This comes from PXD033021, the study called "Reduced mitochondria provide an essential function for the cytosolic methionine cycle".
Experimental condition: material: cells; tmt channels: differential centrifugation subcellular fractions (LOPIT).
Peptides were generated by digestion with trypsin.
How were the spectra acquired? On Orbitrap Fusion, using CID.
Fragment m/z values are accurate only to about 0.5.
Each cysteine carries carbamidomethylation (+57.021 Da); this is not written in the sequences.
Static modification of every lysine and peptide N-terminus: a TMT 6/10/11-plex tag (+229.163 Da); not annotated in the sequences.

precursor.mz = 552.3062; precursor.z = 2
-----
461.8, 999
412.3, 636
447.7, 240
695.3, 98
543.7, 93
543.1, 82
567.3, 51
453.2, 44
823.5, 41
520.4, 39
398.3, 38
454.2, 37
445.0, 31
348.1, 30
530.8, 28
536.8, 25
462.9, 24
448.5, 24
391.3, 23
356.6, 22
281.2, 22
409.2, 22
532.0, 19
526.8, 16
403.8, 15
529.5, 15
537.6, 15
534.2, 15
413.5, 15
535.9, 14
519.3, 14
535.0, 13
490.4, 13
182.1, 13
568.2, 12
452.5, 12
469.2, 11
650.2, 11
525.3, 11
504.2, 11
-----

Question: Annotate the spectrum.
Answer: 281.2 y2; 391.3 y3-H2O; 409.2 y3; 412.3 b5²⁺; 461.8 b6²⁺; 543.1 prec-H2O²⁺; 567.3 b3; 568.2 b3+i; 695.3 b4; 823.5 b5

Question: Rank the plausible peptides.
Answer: SHLQQVY (0.99)

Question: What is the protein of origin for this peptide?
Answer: Inositol 1 (PAPYR_211, A0ABQ8UZI5), residues 924 to 930.

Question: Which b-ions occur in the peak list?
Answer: b3, b4, b5 and b6.

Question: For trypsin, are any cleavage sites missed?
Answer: None.